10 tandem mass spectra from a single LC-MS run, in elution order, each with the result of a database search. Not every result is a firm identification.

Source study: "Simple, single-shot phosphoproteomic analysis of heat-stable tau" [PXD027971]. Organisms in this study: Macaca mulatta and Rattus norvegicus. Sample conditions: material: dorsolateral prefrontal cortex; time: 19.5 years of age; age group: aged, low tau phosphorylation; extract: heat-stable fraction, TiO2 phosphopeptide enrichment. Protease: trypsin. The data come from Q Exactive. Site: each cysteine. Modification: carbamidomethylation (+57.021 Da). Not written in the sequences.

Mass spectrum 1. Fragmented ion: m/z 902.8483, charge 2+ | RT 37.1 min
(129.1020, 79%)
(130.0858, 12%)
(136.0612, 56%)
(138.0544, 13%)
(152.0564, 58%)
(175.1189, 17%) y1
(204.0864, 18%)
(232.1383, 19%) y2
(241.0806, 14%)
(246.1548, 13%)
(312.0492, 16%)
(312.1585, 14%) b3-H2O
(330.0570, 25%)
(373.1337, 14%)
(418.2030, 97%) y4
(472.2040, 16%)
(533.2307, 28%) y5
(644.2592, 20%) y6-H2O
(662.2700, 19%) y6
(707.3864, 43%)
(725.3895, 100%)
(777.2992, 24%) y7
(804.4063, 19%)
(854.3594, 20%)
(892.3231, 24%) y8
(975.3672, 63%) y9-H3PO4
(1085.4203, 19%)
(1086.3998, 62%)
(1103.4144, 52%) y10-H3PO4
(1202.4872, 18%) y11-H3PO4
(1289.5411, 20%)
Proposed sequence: ITDSSVQT[Phospho]DDEDGEGR at M+1
Confidence: high, 99%
Residues whose order the peaks leave open: I1-T8, G13-E14

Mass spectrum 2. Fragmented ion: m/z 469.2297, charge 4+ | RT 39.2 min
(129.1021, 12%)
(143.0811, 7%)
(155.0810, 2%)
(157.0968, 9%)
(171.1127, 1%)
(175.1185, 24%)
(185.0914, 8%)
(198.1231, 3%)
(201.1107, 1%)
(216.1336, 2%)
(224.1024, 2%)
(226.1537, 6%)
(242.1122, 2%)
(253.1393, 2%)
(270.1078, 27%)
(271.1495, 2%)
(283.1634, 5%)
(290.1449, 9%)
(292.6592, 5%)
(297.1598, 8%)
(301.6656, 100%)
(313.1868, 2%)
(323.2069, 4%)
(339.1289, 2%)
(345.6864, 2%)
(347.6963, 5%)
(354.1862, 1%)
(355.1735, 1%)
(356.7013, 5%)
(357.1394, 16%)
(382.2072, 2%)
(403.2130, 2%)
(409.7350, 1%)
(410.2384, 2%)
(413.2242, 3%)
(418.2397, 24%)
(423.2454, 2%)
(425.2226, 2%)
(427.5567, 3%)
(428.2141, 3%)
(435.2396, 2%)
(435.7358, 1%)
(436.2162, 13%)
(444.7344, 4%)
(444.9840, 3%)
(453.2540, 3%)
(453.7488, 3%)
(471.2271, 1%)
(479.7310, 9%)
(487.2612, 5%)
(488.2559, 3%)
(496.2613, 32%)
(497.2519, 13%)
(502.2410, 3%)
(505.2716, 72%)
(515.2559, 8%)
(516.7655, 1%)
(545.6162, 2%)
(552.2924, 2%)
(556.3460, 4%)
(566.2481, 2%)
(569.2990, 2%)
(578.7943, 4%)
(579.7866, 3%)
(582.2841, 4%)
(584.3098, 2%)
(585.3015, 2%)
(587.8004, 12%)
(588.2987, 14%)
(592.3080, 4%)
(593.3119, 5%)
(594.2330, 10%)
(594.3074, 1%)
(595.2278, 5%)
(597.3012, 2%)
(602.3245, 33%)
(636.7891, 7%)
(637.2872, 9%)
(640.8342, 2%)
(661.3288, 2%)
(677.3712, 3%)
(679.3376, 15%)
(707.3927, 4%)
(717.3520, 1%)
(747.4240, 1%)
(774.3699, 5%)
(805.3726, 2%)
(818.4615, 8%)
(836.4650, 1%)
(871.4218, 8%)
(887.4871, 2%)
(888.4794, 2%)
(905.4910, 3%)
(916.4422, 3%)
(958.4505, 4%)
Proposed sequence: unassigned

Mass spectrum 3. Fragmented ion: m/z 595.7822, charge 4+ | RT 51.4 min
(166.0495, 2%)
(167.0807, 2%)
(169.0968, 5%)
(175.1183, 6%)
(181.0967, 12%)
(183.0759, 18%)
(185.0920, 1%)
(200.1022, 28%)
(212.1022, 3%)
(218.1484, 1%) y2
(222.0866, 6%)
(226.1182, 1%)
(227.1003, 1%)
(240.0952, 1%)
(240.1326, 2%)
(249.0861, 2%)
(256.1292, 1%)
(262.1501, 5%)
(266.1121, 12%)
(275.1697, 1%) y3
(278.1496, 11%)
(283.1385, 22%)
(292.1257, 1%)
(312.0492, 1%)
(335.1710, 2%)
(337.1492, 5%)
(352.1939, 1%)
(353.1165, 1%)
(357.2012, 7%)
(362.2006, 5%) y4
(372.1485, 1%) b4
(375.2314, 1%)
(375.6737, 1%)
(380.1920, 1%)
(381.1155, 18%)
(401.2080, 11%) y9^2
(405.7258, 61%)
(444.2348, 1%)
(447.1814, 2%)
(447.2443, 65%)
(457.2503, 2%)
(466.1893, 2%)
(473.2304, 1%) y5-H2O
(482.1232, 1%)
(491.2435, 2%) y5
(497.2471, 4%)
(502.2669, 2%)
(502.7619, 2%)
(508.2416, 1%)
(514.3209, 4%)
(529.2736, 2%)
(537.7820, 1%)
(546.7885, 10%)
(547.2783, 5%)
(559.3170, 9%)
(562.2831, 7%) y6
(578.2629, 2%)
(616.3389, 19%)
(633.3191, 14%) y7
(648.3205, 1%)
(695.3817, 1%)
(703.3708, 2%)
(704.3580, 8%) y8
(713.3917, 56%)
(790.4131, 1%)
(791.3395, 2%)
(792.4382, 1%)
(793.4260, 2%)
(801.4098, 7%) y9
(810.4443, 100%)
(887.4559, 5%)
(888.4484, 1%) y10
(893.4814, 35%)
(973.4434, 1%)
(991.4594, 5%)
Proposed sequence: AN[Deamidated]GQENGHVKVNGDASPAAAESGAK
Confidence: medium, 65%
Other contenders: ANGQENGHVKVN[Deamidated]GDASPAAAESGAK, very low, 10%; ANGQEN[Deamidated]GHVKVNGDASPAAAESGAK, very low, 10%

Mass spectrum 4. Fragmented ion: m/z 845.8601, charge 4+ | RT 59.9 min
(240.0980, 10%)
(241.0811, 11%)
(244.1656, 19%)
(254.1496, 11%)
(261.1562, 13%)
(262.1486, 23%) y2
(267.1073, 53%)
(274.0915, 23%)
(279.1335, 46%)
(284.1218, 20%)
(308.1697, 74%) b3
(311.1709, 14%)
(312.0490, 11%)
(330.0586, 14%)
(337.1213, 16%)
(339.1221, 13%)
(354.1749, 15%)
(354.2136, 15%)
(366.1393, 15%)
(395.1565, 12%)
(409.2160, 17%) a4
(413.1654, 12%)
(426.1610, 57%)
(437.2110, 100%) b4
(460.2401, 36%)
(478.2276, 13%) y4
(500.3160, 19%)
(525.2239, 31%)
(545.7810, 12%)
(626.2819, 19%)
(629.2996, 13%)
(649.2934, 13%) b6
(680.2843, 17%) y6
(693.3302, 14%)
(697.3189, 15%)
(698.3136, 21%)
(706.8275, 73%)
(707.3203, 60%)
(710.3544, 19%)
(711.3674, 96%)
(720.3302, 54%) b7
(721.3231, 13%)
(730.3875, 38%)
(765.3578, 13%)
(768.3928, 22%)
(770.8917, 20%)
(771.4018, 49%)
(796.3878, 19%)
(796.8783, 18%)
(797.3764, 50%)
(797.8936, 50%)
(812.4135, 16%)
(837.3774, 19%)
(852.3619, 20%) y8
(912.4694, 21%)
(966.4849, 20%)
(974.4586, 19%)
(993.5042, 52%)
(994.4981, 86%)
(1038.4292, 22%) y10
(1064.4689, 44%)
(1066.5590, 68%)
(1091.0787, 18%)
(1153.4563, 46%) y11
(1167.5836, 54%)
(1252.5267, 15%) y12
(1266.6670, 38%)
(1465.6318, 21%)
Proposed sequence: VAHEPDAPPEDKES[Phospho]ESEAKVDGETASDSESR at M+2
Confidence: low, 45%
Other contenders: VAHEPDAPPEDKESES[Phospho]EAKVDGETASDSESR at M+2, low, 40%

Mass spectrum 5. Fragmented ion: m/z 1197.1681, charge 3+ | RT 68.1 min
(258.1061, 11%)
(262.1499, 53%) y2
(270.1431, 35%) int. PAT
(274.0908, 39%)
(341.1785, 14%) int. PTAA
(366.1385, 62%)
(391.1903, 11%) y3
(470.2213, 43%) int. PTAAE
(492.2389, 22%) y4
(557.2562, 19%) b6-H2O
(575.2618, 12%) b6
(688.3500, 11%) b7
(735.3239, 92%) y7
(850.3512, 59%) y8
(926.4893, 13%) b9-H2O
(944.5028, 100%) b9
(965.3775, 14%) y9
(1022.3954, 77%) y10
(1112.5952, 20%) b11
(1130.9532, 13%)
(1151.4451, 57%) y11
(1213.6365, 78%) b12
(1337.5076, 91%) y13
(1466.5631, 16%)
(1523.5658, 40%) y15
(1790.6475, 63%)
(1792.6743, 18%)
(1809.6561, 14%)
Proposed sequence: LSESSALKQPATPTAAES[Phospho]SEGEGEEGDDGGETESR at M+1
Confidence: low, 40%
Other contenders: LSESSALKQPATPT[Phospho]AAESSEGEGEEGDDGGETESR at M+1, very low, 25%; LSESSALKQPATPTAAESS[Phospho]EGEGEEGDDGGETESR at M+1, very low, 20%

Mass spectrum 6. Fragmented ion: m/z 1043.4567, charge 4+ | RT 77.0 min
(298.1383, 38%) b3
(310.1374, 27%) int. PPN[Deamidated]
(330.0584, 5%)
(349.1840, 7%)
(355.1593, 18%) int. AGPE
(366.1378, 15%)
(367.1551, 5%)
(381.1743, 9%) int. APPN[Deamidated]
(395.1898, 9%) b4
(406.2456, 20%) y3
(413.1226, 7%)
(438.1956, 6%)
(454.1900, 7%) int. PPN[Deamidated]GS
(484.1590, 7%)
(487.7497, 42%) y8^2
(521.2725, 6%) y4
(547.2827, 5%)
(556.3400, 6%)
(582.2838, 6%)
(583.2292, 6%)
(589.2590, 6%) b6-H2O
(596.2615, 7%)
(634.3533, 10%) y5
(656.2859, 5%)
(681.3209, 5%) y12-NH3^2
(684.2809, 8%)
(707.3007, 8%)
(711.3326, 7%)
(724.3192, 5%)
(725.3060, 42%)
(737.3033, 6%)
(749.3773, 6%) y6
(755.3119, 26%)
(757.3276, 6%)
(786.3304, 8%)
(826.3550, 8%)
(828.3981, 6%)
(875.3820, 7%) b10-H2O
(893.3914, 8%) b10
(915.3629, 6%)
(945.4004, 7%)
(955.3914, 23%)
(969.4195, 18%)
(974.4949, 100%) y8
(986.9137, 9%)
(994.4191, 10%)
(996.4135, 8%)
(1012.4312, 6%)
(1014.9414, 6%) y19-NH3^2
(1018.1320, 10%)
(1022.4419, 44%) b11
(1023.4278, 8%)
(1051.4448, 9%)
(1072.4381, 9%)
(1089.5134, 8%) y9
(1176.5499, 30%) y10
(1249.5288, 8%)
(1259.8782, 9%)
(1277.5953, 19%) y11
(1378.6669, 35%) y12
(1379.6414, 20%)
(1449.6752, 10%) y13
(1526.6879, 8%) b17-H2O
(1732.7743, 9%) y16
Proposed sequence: EPAPPN[Deamidated]GSAAEPPAEAGS[Phospho]REENQAGPEATTSDPQDLDMKK
Confidence: fairly high, 90%
Residues whose order the peaks leave open: E1-A3, P5-A10, P12-A24, G25-E27, P33-Q34, M38-K40

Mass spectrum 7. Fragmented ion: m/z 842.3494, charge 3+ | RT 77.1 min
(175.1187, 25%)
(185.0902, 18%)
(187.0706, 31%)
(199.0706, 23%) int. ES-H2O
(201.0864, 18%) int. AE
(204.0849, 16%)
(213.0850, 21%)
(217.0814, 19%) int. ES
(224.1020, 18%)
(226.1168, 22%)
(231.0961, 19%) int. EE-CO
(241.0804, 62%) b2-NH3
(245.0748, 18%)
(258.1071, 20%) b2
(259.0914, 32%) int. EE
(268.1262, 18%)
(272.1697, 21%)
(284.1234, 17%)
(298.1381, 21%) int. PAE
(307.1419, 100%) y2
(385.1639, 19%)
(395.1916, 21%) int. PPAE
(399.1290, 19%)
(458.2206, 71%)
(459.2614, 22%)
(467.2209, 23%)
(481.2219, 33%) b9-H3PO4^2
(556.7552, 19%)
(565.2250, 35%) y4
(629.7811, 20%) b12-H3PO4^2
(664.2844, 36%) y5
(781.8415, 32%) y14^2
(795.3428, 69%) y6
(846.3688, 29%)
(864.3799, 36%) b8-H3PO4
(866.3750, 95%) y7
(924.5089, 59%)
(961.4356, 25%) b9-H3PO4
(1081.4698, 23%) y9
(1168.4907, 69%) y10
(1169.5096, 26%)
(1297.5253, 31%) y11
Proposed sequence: EQSHAEIS[Phospho]PPAESSQAMVEECK at M+1
Confidence: medium, 75%
Other contenders: EQS[Phospho]HAEISPPAESSQAMVEECK at M+1, very low, 20%

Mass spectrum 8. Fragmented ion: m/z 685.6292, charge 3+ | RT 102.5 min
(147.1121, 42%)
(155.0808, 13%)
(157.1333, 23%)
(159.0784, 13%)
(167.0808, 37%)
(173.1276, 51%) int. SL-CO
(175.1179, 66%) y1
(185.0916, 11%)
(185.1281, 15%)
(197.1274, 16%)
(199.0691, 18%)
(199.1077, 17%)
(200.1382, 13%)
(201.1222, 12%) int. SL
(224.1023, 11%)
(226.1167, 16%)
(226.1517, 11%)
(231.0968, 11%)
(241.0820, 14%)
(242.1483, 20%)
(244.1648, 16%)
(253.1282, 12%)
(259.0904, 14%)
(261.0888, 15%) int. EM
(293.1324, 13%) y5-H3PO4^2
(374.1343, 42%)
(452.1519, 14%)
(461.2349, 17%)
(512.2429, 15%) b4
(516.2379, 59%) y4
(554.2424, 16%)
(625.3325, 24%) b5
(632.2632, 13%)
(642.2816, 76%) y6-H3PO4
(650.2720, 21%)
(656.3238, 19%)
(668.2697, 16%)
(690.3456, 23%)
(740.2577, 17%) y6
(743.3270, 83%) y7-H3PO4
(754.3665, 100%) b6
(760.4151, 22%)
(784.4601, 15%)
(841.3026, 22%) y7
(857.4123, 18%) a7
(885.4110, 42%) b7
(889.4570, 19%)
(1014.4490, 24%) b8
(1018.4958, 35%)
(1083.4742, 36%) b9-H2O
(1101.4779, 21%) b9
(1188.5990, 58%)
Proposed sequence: REPELEMESLTGS[Phospho]PEDR
Confidence: high, 99%
Residues whose order the peaks leave open: R1-E4, G12-S13, P14-D16

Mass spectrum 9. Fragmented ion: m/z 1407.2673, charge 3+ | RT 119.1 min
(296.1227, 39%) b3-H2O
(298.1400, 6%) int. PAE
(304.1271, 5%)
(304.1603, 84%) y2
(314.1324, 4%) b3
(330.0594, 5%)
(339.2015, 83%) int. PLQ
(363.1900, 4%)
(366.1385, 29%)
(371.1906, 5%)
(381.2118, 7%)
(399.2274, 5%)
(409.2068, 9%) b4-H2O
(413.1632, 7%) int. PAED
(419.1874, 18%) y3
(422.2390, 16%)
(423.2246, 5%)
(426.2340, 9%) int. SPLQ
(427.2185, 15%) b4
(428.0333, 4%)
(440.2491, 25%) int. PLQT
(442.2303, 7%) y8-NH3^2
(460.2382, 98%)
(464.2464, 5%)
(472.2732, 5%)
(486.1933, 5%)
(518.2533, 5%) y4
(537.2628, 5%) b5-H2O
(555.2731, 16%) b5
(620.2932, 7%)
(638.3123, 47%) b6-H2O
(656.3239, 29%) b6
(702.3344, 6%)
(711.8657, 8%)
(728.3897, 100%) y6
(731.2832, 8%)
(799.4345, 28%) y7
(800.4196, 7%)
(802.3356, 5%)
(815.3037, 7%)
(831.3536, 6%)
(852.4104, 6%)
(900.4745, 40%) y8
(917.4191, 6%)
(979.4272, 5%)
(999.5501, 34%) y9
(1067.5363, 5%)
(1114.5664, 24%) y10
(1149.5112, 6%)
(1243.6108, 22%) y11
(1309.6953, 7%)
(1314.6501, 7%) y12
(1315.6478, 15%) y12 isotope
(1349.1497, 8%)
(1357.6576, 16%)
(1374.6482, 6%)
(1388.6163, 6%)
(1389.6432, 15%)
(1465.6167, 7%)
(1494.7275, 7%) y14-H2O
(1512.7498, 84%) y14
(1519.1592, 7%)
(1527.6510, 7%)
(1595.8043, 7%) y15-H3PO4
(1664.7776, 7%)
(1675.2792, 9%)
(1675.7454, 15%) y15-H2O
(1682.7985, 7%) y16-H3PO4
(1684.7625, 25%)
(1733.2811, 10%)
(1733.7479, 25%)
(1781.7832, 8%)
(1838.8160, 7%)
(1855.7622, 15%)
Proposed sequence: ESPLQTPAEDGS[Phospho]EELGSETSDAKST[Phospho]PTAEDVTAPLVDER at M+1
Confidence: very low, 25%
Other contenders: ESPLQTPAEDGSEELGSETS[Phospho]DAKST[Phospho]PTAEDVTAPLVDER at M+1, very low, 15%; ESPLQTPAEDGSEELGS[Phospho]ETSDAKST[Phospho]PTAEDVTAPLVDER at M+1, very low, 15%; ESPLQTPAEDGS[Phospho]EELGSETSDAKS[Phospho]TPTAEDVTAPLVDER at M+1, very low, 10%

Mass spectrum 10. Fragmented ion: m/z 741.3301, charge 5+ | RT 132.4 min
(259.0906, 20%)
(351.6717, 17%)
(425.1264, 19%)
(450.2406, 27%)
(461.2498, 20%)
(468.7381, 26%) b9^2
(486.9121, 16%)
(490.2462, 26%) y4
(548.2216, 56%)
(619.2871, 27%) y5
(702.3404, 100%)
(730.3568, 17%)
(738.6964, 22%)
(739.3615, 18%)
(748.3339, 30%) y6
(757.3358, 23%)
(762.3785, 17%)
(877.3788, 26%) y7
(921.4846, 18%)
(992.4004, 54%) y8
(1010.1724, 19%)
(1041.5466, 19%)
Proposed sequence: LKCGSGPVHIS[Phospho]GQHLVAVEEDAESEDEEEEDVK at M+1
Confidence: very low, 30%
Other contenders: LKCGSGPVHISGQHLVAVEEDAES[Phospho]EDEEEEDVK at M+1, very low, 20%; LKCGS[Phospho]GPVHISGQHLVAVEEDAESEDEEEEDVK at M+1, very low, 10%